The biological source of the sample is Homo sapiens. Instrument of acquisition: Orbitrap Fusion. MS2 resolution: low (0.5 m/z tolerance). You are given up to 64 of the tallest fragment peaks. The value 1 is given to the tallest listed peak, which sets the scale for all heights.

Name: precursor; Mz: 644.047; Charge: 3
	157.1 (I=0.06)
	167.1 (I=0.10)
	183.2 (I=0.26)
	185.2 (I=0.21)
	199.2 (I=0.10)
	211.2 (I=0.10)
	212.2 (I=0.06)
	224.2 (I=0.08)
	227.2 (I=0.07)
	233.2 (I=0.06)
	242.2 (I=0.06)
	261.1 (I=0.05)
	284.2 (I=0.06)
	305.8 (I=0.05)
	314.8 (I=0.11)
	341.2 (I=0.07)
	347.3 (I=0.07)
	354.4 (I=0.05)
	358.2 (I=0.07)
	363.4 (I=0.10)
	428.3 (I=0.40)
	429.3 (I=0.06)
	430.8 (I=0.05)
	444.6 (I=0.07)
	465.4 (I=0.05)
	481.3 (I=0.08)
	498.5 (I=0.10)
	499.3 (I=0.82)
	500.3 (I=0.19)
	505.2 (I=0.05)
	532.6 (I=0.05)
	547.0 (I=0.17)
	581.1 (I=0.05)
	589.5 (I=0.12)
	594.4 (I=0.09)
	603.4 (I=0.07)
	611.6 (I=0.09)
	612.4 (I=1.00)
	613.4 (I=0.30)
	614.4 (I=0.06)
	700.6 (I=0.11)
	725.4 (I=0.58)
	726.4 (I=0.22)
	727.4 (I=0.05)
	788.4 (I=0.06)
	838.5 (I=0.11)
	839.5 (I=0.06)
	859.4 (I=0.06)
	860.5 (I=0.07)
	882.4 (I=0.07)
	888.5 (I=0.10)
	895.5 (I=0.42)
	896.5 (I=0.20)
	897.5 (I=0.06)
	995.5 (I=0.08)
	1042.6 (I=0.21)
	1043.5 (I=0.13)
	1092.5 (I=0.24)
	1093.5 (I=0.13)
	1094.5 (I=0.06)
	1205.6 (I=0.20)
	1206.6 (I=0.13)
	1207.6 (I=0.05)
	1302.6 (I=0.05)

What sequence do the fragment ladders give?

Precursor at m/z 644.047 and 3+, hence neutral mass 1929.119 Da.

Beginning at water plus a proton (19.018), read the y ions from the C-terminus:
y? 185.2: +166.2 = an unresolved gap
y? 242.2: +57.0 = G
y? 341.2: +99.0 = V
y? 428.3: +87.1 = S
y? 499.3: +71.0 = A
y? 612.4: +113.1 = L/I
y? 838.5: +226.1 = maybe E + P, or L/I + L/I; order not shown
y? 895.5: +57.0 = G
y? 1042.6: +147.1 = F
y? 1302.6: +260.0 = maybe E + M, or F + L/I, or L/I + M(+15.99), or P + Y; order not shown
Step from the final y ion to the whole peptide (MH+): 627.5 = an unresolved gap

b ladder as read from the N-terminus, with a proton (1.007) as the base:
b2 211.2: +210.2 = maybe L/I + P; order not shown
b? 347.3: +136.1 = an unresolved gap
b? 888.5: +541.2 = an unresolved gap
b? 1092.5: +204.0 = maybe F + G, or G + M(+15.99); order not shown

Joining the ladders at b 347.3 and y 1302.6: 281.2 = an unresolved gap

Result: [210.2 Da][136.1 Da][281.2 Da][260.0 Da]FG[226.1 Da]LASVG[166.2 Da], incomplete where a mass is shown. Mass does not tell L from I, so L stands for either.

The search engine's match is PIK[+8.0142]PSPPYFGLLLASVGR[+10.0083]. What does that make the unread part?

PI accounts for the 210.2 gap (calc. 210.137).
K[+8.0142] accounts for the 136.1 gap (calc. 136.109).
PSP accounts for the 281.2 gap (calc. 281.138).
PY accounts for the 260.0 gap (calc. 260.116).
LL accounts for the 226.1 gap (calc. 226.168).
R[+10.0083] accounts for the 166.2 gap (calc. 166.109).
Calculated mass 1929.121 Da; observed 1929.119 Da.

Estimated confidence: 99%
Ions assigned: y6+ (612.4) | y5+ (499.3) | y7+ or b7+ (725.4) | y9+ (895.5) | y4+ (428.3) | y6+ M+1 (613.4) | a2+ (183.2) | b10+ (1092.5) | y1+ (185.2) | y10+ (1042.6) | y11+ or b11+ (1205.6) | y9+ M+1 (896.5) | y5+ M+1 (500.3) | b10++ (547.0) | y10+ M+1 (1043.5) | b10+ M+1 (1093.5) | y8+ (838.5) | b6++ (314.8) | y13++ (700.6) | b2+ (211.2) | b7++ or y7++ (363.4) | y1-H2O+ (167.1) | b8+ (888.5) | y2-H2O+ (224.2) | y5-H2O+ (481.3) | b3+ (347.3) | y3+ (341.2) | y2+ (242.2) | y8+ M+1 (839.5) | y4+ M+1 (429.3) | y12+ (1302.6)